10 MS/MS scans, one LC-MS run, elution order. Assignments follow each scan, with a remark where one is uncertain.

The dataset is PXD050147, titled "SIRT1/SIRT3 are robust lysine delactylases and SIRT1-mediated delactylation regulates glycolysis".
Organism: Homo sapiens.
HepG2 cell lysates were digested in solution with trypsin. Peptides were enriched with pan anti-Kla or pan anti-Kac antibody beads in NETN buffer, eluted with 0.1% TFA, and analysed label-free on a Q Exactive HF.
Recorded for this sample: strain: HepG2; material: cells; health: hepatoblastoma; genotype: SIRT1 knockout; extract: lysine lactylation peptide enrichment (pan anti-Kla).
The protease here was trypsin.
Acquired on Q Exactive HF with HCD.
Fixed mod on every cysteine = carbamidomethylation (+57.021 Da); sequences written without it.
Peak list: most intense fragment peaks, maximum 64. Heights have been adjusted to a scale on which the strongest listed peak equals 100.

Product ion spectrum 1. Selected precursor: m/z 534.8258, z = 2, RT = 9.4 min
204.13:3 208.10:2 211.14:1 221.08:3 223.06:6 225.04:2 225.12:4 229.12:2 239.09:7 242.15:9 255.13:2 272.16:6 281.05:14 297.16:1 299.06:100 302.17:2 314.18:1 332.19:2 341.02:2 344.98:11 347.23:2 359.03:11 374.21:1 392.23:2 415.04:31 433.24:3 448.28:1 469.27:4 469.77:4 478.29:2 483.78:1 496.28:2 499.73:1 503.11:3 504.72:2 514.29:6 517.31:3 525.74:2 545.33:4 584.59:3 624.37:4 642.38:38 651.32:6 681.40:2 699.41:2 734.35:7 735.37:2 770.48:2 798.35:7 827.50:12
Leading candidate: LQGKPPTK(lac)K (confidence 75%) / LQGKPPTKK(lac) (confidence 15%)
These differ only in where the modification sits.
Precursor neutral mass: 1067.637 Da
Labelled peaks under the best match: 225.12 is b2-NH3; 242.15 is b2; 347.23 is y2; 448.28 is y3; 469.27 is y8-H2O(2+); 469.77 is y8-NH3(2+); 478.29 is y8(2+); 496.28 is int PPTK(lac); 545.33 is y4; 624.37 is y5-H2O; 642.38 is y5; 770.48 is y6; 827.50 is y7

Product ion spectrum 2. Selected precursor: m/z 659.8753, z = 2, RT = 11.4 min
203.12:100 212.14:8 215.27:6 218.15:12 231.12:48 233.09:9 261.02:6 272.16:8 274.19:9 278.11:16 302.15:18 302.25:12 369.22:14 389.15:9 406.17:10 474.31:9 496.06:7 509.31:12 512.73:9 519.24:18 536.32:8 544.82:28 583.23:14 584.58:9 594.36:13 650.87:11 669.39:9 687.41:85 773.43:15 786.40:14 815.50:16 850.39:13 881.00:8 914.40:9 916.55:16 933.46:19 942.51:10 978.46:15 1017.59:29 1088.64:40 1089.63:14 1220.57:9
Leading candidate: MVATTKPK(lac)ATAK (confidence 65%)
Precursor neutral mass: 1317.736 Da
Labelled peaks: 203.12 is a2; 218.15 is y2; 231.12 is b2; 302.15 is b3; 369.22 is int PK(lac)A; 509.31 is y9(2+); 544.82 is y10(2+); 594.36 is y11(2+); 650.87 is prec-H2O(2+); 669.39 is y6-H2O; 687.41 is y6; 815.50 is y7; 916.55 is y8; 1017.59 is y9; 1088.64 is y10

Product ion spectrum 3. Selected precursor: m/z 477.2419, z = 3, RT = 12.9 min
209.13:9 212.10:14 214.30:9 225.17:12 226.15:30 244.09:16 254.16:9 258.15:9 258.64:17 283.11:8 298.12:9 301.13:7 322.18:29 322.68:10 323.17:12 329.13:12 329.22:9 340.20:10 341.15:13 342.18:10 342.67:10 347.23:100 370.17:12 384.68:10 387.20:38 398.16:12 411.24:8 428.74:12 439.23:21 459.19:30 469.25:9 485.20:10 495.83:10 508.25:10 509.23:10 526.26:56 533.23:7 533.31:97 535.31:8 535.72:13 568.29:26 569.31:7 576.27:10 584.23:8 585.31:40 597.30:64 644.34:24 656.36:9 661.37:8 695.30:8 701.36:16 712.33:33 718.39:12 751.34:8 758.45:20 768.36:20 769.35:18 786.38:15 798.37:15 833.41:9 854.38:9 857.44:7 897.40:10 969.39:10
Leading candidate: KPNEGADGQWK(lac)K (confidence 75%)
Precursor neutral mass: 1428.704 Da
Labelled peaks: 209.13 is b2-NH3; 212.10 is int PN; 226.15 is b2; 244.09 is int NE; 258.64 is y3-NH3(2+); 322.18 is b3-H2O; 322.68 is y4-NH3(2+); 323.17 is b3-NH3; 340.20 is b3; 341.15 is int PNE; 347.23 is y2; 387.20 is int WK(lac); 469.25 is b4; 508.25 is b5-H2O; 509.23 is b5-NH3; 526.26 is b5; 533.31 is y3; 569.31 is a6; 584.23 is int PNEGAD; 597.30 is b6; 644.34 is y4-NH3; 661.37 is y4; 695.30 is b7-NH3; 701.36 is y5-NH3; 712.33 is b7; 718.39 is y5; 751.34 is b8-H2O; 769.35 is b8; 833.41 is y6; 897.40 is b9

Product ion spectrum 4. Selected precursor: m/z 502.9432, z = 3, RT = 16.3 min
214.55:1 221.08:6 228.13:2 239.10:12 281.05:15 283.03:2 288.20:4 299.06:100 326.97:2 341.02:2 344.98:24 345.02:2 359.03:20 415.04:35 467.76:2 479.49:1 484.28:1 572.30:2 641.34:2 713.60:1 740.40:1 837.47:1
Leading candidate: K(lac)KQDPPVTHDLR as its M+1 isotope (confidence 35%)
Precursor neutral mass: 1505.808 Da (M+1 peak)
Labelled peaks: 288.20 is y2; 467.76 is y8(2+); 572.30 is b4; 641.34 is y5; 740.40 is y6

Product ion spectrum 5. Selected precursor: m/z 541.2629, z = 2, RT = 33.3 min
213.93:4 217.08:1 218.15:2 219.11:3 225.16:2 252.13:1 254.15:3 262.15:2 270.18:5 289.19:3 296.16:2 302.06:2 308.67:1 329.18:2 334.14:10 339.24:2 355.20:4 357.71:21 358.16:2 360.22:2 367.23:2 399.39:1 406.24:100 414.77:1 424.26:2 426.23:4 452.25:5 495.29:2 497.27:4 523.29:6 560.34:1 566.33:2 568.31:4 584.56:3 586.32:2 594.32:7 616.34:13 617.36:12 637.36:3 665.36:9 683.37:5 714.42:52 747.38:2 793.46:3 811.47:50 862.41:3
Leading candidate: FADMPGK(lac)SR as its M+1 isotope (confidence 40%)
Precursor neutral mass: 1080.511 Da (M+1 peak)
Labelled peaks: 219.11 is b2; 262.15 is y2; 308.67 is y5(2+); 334.14 is b3; 616.34 is y5; 747.38 is y6; 862.41 is y7

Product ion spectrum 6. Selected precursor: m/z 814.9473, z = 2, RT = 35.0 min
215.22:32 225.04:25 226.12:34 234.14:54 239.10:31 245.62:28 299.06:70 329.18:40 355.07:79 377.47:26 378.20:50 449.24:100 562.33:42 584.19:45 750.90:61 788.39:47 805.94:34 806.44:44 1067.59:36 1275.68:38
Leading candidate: KPQAEK(lac)VDVIAGSSK (confidence 35%)
Precursor neutral mass: 1627.880 Da
Labelled peaks: 226.12 is int PQ; 234.14 is y2; 329.18 is int IAGS; 378.20 is y4; 449.24 is y5; 750.90 is y14(2+); 805.94 is prec-H2O(2+); 806.44 is prec-NH3(2+); 1275.68 is y12

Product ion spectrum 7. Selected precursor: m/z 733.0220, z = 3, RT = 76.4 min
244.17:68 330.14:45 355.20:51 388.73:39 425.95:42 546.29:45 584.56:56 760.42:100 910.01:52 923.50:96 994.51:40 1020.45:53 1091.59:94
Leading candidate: AAEDSPYWVSPAYSK(lac)TQPK (confidence 35%)
Precursor neutral mass: 2196.044 Da
Labelled peaks: 244.17 is y2; 355.20 is y3-NH3; 546.29 is y9(2+); 760.42 is y6; 994.51 is y8; 1091.59 is y9

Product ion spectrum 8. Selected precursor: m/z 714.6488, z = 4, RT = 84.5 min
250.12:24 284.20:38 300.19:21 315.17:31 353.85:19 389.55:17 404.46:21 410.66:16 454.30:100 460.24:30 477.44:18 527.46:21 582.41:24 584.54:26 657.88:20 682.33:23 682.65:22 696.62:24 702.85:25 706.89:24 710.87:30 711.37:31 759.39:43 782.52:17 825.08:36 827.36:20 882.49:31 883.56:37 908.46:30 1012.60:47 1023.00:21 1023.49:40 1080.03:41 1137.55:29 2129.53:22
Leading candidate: NPPNQSSNERPPSLLVIETK(lac)KPPLK (confidence 35%) / NPPNQSSNERPPSLLVIETKK(lac)PPLK (confidence 5%)
These differ only in where the modification sits.
Precursor neutral mass: 2854.566 Da
Labelled peaks under the best match: 454.30 is y4; 582.41 is y5; 782.52 is y6; 883.56 is y7; 1012.60 is y8

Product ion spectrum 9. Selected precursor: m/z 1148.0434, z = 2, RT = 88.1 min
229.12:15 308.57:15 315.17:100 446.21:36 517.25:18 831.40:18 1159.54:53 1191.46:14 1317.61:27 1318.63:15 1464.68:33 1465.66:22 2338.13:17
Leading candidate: NK(lac)MASNIFGTPEENQASWAK (confidence 40%)
Precursor neutral mass: 2294.072 Da
Labelled peaks: 315.17 is b2; 446.21 is b3; 517.25 is b4; 831.40 is b7; 1159.54 is y10; 1317.61 is y12; 1464.68 is y13

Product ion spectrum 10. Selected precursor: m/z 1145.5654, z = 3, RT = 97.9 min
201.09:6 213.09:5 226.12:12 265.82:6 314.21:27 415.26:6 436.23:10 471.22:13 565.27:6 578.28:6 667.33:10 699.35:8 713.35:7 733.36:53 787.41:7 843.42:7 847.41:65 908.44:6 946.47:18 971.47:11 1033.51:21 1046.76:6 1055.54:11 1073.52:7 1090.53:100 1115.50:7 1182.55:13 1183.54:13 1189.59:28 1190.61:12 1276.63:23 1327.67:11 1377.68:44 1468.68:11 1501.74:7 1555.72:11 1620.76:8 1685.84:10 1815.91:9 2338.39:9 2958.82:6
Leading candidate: LK(lac)TEQGGAHFSVSSLAEGSVTSVGSVNPAENFR (confidence 40%)
Precursor neutral mass: 3433.674 Da
Labelled peaks: 201.09 is int AE; 314.21 is b2; 415.26 is b3; 436.23 is y3; 565.27 is y4; 699.35 is b13-NH3(2+); 733.36 is y6; 843.42 is b16(2+); 847.41 is y7; 946.47 is y8; 971.47 is b19-NH3(2+); 1033.51 is y9; 1073.52 is y10-NH3; 1090.53 is y10; 1189.59 is y11; 1276.63 is y12; 1327.67 is b12; 1377.68 is y13; 1501.74 is b14; 1685.84 is b16